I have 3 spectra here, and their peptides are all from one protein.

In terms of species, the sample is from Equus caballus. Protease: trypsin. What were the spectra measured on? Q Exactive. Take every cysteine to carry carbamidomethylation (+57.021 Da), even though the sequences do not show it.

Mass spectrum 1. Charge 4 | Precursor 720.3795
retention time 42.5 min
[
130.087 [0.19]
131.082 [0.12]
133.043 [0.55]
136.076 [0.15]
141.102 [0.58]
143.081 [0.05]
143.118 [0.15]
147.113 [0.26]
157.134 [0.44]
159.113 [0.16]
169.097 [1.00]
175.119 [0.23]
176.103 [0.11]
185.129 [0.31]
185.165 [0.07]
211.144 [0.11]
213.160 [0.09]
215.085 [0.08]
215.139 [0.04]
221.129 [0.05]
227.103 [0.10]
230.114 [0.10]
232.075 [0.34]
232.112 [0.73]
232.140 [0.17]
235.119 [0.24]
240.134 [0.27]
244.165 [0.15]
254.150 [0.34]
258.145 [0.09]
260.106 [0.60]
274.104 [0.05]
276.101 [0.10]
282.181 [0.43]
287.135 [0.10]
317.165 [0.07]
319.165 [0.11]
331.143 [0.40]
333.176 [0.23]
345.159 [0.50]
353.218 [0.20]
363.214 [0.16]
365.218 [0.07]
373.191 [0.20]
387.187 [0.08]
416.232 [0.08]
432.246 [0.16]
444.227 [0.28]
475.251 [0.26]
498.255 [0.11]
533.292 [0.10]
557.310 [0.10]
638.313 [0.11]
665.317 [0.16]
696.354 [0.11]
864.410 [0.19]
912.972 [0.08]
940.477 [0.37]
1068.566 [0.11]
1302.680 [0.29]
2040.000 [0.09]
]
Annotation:
130.087  y1-NH3+
133.043  C(cam) immonium
136.076  Y immonium
147.113  y1+
157.134  a2+
185.129  b2+
258.145  y2-H2O+
274.104  internal TDG
282.181  internal LPA
317.165  a3+
331.143  internal ACV
333.176  y3+
345.159  b3+
363.214  internal PHK
373.191  internal CVL
387.187  internal LTDG
416.232  a4+
432.246  y4+
444.227  b4+
498.255  internal PALTD
533.292  y5+
557.310  b5+
696.354  y6+
912.972  y16++
940.477  y8+
1068.566  y9+
1302.680  y11+
Proposed peptide: IACVLPALTDGIQSHPHKPFYTVGEK (confident)

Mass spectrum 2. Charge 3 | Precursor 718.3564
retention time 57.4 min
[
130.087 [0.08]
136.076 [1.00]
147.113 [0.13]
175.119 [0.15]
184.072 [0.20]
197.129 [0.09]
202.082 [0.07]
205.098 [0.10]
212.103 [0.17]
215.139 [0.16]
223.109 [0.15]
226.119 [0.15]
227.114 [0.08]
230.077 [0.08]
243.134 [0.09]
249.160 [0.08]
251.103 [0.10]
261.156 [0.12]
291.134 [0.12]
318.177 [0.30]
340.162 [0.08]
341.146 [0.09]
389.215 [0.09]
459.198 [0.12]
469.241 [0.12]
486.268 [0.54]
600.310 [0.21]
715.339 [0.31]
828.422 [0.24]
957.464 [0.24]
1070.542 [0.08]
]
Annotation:
130.087  y1-NH3+
136.076  Y immonium
147.113  y1+
184.072  b3-H2O+
202.082  b3+
205.098  internal GF
212.103  internal NP
215.139  internal LE-CO
223.109  internal SY-CO
226.119  internal PAG
230.077  internal DN
243.134  internal LE
251.103  internal SY
261.156  y2+
318.177  y3+
340.162  internal NPAG
389.215  y4+
459.198  b6-H2O+
469.241  y5-NH3+
486.268  y5+
600.310  y6+
715.339  y7+
828.422  y8+
957.464  y9+
1070.542  y10+
Proposed peptide: GGSAGFVSGLSYLELDNPAGNK (confident)

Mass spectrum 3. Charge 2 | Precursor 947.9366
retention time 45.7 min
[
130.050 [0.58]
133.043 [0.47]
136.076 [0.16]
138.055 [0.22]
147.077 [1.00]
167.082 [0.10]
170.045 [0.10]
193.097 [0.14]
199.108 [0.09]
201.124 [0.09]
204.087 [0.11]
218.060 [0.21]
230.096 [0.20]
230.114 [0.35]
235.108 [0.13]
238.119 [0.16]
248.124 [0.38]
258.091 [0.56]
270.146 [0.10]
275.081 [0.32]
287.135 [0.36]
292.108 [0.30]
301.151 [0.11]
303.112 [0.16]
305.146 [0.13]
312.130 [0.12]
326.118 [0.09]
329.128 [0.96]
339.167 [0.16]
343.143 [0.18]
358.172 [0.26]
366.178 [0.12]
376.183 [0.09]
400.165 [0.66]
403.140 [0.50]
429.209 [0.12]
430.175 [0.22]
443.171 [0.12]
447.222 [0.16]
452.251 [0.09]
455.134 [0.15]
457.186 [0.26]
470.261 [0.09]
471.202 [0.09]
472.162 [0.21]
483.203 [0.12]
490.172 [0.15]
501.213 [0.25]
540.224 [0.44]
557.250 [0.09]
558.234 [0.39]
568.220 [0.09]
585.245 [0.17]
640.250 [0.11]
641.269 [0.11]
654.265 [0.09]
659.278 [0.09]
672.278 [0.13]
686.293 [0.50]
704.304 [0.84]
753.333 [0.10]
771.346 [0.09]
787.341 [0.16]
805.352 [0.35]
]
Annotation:
130.050  y1-NH3+
133.043  a1+
147.077  y1+
199.108  internal TP
201.124  internal SI
218.060  b2+
230.096  internal PC-CO
230.114  y2-H2O+
248.124  y2+
258.091  internal PC
275.081  b3+
287.135  y3-H2O+
301.151  internal AAGT
303.112  internal CAA
305.146  y3+
329.128  internal PCA
358.172  y4-H2O+
376.183  y4+
400.165  internal PCAA
403.140  b4+
429.209  y5-H2O+
430.175  internal TPCA
447.222  y5+
457.186  internal PCAAG
472.162  b5-H2O+
490.172  b5+
558.234  internal PCAAGT
585.245  b6-H2O+
672.278  b7-H2O+
686.293  y7-H2O+
704.304  y7+
771.346  b8-H2O+
787.341  y8-H2O+
805.352  y8+
Proposed peptide: CGGQSISVTSITPCAAGTQ (confident)

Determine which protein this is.
Complement component C7 (C7, A0A9L0TLN0).

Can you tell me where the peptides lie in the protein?
GGSAGFVSGLSYLELDNPAGNK (592-613), IACVLPALTDGIQSHPHKPFYTVGEK (842-867), CGGQSISVTSITPCAAGTQ (1038-1056).

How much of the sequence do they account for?
In residues: 67 of 1056, or 6%.